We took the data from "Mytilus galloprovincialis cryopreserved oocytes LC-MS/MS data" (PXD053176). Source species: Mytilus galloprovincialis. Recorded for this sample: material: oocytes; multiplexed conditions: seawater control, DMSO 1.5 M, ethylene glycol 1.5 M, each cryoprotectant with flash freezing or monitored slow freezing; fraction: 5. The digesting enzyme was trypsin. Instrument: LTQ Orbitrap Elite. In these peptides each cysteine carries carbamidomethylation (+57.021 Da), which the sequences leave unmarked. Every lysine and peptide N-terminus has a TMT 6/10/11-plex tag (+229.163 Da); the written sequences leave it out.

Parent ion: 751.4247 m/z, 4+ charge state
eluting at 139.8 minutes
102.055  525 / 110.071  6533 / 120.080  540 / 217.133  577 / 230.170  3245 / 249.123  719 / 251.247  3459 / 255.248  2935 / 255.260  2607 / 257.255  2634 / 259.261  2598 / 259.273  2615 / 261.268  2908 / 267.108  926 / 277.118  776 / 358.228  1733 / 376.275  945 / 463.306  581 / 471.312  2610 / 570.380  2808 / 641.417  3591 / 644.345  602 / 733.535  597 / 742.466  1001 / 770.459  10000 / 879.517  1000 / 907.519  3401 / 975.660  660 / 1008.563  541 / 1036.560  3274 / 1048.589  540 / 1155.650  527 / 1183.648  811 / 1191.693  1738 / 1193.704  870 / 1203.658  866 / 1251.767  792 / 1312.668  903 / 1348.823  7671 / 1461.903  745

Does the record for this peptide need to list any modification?
No, there is none to report.

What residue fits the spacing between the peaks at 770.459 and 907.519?
The spacing comes out at 137.060. That corresponds to histidine (H), residue mass 137.059.

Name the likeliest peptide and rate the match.
QIVAEHEFEAGTLPFEELKK
ID confidence: 0.99

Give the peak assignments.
{"imm E": 102.055, "imm H": 110.071, "imm F": 120.080, "tag ion": 230.170, "int(EF-CO)": 249.123, "int(EH)": 267.108, "int(EF)": 277.118, "b1": 358.228, "y1": 376.275, "b2": 471.312, "b3": 570.380, "b4": 641.417, "y2": 733.535, "a5": 742.466, "b5": 770.459, "a6": 879.517, "b6": 907.519, "y4": 975.660, "a7": 1008.563, "b7": 1036.560, "y14(2+)": 1048.589, "y6": 1251.767, "b9": 1312.668, "y7": 1348.823, "y8": 1461.903}

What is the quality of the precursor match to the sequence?
theoretical_mz=751.4256; error=-1.2 ppm.

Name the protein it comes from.
Cofilin (MGAL_10B014486, A0A8B6CVU1), residues 44 to 63 (not unique: other genes encoding it, 2).

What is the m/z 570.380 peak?
That's b3 at m/z 570.380, in other words the first 3 residues (QIV), charge 1+.

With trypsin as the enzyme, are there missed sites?
Uncut after K19; total 1.